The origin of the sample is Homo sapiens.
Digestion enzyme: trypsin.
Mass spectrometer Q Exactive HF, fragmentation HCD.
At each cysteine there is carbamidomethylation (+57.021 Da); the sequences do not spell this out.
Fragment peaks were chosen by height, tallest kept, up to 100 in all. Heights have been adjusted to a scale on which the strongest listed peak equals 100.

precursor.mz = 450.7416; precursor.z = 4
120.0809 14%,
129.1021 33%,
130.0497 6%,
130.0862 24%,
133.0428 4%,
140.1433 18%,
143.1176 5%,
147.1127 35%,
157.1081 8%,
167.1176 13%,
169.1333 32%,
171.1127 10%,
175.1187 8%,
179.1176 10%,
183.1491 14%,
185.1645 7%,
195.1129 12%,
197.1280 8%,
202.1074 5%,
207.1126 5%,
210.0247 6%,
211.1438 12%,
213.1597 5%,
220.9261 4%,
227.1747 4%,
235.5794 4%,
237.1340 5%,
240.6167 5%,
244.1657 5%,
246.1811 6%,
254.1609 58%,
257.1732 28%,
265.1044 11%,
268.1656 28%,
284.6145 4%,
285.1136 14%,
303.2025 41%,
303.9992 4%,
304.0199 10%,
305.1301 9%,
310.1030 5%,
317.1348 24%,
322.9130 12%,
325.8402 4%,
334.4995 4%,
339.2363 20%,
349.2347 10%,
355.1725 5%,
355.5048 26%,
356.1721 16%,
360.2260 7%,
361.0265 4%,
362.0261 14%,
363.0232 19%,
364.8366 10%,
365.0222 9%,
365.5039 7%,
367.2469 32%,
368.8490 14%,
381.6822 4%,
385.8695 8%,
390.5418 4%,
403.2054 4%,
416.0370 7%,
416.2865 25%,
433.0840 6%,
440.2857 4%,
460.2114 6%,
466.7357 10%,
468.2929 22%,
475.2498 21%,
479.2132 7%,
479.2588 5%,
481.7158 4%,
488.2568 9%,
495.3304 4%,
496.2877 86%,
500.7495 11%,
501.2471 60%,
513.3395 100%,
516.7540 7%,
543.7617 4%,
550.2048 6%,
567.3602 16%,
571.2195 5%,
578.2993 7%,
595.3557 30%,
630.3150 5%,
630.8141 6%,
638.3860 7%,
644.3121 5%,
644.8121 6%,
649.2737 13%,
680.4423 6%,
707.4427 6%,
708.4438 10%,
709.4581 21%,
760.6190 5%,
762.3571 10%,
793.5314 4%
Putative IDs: no reliable match
Measured neutral mass: 1798.937 Da